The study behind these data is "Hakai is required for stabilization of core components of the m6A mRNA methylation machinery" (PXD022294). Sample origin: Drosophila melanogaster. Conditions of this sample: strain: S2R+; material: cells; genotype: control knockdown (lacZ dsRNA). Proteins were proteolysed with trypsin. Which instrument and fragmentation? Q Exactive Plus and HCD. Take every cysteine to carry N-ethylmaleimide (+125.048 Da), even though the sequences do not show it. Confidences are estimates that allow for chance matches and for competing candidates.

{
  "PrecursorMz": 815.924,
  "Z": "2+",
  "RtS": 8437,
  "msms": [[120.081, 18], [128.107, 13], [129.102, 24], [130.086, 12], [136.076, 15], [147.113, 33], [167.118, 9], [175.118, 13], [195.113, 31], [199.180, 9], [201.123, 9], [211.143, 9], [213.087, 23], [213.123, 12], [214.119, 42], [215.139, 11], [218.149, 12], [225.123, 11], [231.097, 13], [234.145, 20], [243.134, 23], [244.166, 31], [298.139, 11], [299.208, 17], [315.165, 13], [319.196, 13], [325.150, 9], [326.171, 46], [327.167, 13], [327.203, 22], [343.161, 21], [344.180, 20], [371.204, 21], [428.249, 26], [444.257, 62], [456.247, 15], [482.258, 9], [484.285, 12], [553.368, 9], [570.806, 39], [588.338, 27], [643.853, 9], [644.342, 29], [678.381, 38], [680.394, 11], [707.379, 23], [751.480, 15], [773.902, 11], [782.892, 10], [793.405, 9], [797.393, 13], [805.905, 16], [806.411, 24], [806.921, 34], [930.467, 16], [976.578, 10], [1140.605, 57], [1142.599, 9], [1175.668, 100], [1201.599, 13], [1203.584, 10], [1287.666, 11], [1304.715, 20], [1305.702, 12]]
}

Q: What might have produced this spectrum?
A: ETIFPLHDPVYTAK
Reliability: 99%
Other possibilities: nothing close

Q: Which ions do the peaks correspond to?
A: 120.081 imm. F, 129.102 y(1)-H2O, 130.086 y(1)-NH3, 136.076 imm. Y, 147.113 y(1), 201.123 y(2)-NH3, 213.087 b(2)-H2O, 218.149 y(2), 231.097 b(2), 319.196 y(3), 326.171 b(3)-H2O, 344.180 b(3), 482.258 y(4), 570.806 y(10) 2+, 644.342 y(11) 2+, 678.381 y(6), 793.405 y(7), 806.921 p-H2O 2+, 930.467 y(8), 1140.605 y(10), 1287.666 y(11)

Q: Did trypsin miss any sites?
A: None present.

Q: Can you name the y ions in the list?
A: y1, y2, y3, y4, y6, y7, y8, y10 and y11.

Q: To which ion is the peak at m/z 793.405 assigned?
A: The signal at m/z 793.405 is annotated y(7): the last 7 residues (DPVYTAK), charge 1+.

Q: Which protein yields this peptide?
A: Nipped-B protein (Nipped-B, Q7PLI2), residues 638 to 651 (not unique: other genes encoding it, 1).